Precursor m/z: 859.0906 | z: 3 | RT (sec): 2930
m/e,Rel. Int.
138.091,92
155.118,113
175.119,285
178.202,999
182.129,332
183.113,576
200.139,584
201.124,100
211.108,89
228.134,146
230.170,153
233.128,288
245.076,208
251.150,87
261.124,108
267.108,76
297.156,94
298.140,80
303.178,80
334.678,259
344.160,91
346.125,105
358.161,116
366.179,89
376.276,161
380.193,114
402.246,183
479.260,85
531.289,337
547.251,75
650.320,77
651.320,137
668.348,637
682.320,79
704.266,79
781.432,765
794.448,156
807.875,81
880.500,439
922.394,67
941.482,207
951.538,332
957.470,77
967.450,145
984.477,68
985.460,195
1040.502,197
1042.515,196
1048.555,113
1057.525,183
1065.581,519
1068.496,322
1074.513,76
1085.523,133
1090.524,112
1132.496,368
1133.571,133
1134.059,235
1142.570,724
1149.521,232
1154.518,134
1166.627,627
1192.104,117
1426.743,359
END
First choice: QVSLSDRESM[Oxidation]PYTNAVIHEVQR
Confidence: confident, 99%
Modifications: oxidation on M10; Calculated mass: 2574.2496 Da; Mass error: +0.1 ppm; Explained intensity: 62%; Source protein: Cytochrome P450 2J5 (Cyp2j5, O54749); Position in protein: 349-370; Protein's organism: Mus musculus
Labelled peaks:
- 175.119: y1
- 303.178: y2
- 402.246: y3
- 531.289: y4
- 668.348: y5
- 334.678: y5++
- 781.432: y6
- 880.500: y7
- 951.538: y8
- 1065.581: y9
- 1166.627: y10
- 1426.743: y12
- 1074.513: y18++
- 228.134: b2
- 1149.521: b10
- 651.320: y5-NH3
- 1048.555: y9-NH3
- 1042.515: y18-CH4SO++
- 211.108: b2-NH3
- 297.156: b3-H2O
- 298.140: b3-NH3
- 984.477: b9-H2O
- 985.460: b9-NH3
- 1085.523: b10-CH4SO
- 1132.496: b10-NH3
- 200.139: a2
- 183.113: int(SL-H2O)
- 201.124: int(SL)
- 233.128: int(PY-CO)
- 251.150: int(IH)
- 261.124: int(PY)
- 267.108: int(HE)
- 366.179: int(HEV)
- 380.193: int(IHE)
- 479.260: int(VIHE)
- 547.251: int(PYTNA)

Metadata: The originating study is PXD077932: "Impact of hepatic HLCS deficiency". Derived from Mus musculus. Experimental condition: run type: fraction series; material: liver; genotype: Hlcs floxed; time: 24 h fasted; tmt mix: eGFP-injected control and iCre-injected Hlcs liver knockout; fraction: 5. The protein sample was treated with trypsin for digestion. MS instrument: Orbitrap Fusion Lumos | fragmentation: HCD.